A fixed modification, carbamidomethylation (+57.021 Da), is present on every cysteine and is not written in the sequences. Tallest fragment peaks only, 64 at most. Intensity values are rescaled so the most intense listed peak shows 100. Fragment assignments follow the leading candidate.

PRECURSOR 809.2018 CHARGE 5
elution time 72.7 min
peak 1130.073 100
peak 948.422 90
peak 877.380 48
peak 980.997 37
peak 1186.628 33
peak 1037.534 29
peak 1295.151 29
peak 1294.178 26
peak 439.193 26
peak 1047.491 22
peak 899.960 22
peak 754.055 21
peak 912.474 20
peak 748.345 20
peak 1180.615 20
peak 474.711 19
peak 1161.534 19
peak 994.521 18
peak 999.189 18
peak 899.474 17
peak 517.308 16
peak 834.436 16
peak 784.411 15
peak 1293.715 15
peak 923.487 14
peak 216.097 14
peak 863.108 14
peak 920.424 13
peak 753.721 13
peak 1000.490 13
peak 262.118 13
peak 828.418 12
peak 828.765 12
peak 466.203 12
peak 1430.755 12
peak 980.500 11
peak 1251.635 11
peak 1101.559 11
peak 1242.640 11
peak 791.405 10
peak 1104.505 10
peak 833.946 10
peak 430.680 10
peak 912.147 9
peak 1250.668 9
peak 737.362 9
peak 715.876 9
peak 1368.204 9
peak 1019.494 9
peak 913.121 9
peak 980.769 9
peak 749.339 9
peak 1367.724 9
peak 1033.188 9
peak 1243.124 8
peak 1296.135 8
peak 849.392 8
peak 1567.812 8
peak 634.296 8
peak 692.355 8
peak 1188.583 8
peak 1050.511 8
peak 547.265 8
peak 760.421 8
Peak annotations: {"y4": 517.308, "y6": 760.421, "y7": 923.487, "y8": 994.521, "y9": 1180.615, "y10": 1293.715, "y11": 1430.755, "y11++": 715.876, "y12": 1567.812, "y12++": 784.411, "y13++": 833.946, "y14++": 899.474, "y15++": 980.997, "y16++": 1037.534, "y17++": 1101.559, "y18++": 1130.073, "y18+++": 753.721, "y19++": 1186.628, "y19+++": 791.405, "y20++": 1250.668, "y21++": 1294.178, "y21+++": 863.108, "y22++": 1367.724, "y22+++": 912.147, "y25+++": 999.189, "b4": 547.265, "b5": 634.296, "b6": 748.345, "b7": 877.380, "b7++": 439.193, "b8": 948.422, "b8++": 474.711, "b9": 1047.491, "b10": 1104.505, "b11": 1161.534, "b7-NH3++": 430.680, "b8-NH3++": 466.203, "a7": 849.392, "a8": 920.424, "a9": 1019.494, "internal SQ": 216.097, "internal GGF": 262.118, "y18+++ iso1": 754.055, "y22+++ iso1": 912.474}
Possible identities: {"FRQDSNEAVGGFFSQIGQLYMVHHLWAYKDLQTR": 0.99}
Modifications: none | Formula: C184H269N51O51S | Explained intensity: 79% | Protein match: Glioblastoma amplified sequence (Nipsnap2, Q7TMG8) | Protein's organism: Mus musculus | Order taken from the database: F1-D4, K29-D30, L31-R34

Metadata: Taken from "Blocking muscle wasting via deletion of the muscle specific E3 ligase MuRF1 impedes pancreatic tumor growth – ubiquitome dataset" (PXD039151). The specimen is from Mus musculus. Tibialis anterior muscles pooled per group (3-6 mice), proteins extracted and trypsin digested, diGly (K-ε-GG) peptides enriched with the PTMScan Ubiquitin Remnant Motif kit, LC-MS/MS on Orbitrap Fusion Lumos. Recorded for this sample: material: tibialis anterior muscle (pooled); extract: diGly (K-ε-GG) ubiquitin remnant peptide enrichment. The digest was prepared with trypsin. Mass spectrometer: Orbitrap Fusion Lumos. Fragmentation method: HCD.